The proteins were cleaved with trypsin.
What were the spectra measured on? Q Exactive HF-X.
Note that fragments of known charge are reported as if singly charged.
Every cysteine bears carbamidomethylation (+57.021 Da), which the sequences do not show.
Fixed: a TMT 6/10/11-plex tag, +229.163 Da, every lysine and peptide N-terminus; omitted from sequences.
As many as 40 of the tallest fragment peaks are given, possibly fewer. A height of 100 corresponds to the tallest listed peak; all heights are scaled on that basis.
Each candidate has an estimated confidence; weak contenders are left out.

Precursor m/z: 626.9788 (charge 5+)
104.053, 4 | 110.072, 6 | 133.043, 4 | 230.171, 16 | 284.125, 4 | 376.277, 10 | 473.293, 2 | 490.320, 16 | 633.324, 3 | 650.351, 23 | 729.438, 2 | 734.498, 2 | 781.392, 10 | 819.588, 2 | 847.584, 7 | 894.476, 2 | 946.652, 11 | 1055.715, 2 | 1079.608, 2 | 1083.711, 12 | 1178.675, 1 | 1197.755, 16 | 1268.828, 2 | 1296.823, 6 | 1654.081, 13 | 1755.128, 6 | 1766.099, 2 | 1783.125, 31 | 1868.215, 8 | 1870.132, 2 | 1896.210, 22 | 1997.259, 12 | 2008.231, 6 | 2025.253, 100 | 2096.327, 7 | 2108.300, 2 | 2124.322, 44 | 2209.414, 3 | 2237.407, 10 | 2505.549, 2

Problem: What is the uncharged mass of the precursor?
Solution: 3129.858 Da, the result of (m/z minus 1.00728) times 5.

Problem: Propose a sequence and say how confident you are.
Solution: KFLVHNVKELEVLLMCNK
Certainty: almost certain, 99%

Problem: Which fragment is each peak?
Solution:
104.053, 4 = imm(M) | 110.072, 6 = imm(H) | 133.043, 4 = imm(C(cam)) | 230.171, 16 = tag ion | 284.125, 4 = none | 376.277, 10 = y1 | 473.293, 2 = y2-NH3 | 490.320, 16 = y2 | 633.324, 3 = y3-NH3 | 650.351, 23 = y3 | 729.438, 2 = internal KELE | 734.498, 2 = b2 | 781.392, 10 = y4 | 819.588, 2 = a3 | 847.584, 7 = b3 | 894.476, 2 = y5 | 946.652, 11 = b4 | 1055.715, 2 = a5 | 1079.608, 2 = none | 1083.711, 12 = b5 | 1178.675, 1 = none | 1197.755, 16 = b6 | 1268.828, 2 = a7 | 1296.823, 6 = b7 | 1654.081, 13 = b8 | 1755.128, 6 = a9 | 1766.099, 2 = b9-NH3 | 1783.125, 31 = b9 | 1868.215, 8 = a10 | 1870.132, 2 = none | 1896.210, 22 = b10 | 1997.259, 12 = a11 | 2008.231, 6 = b11-NH3 | 2025.253, 100 = b11 | 2096.327, 7 = a12 | 2108.300, 2 = none | 2124.322, 44 = b12 | 2209.414, 3 = a13 | 2237.407, 10 = b13 | 2505.549, 2 = none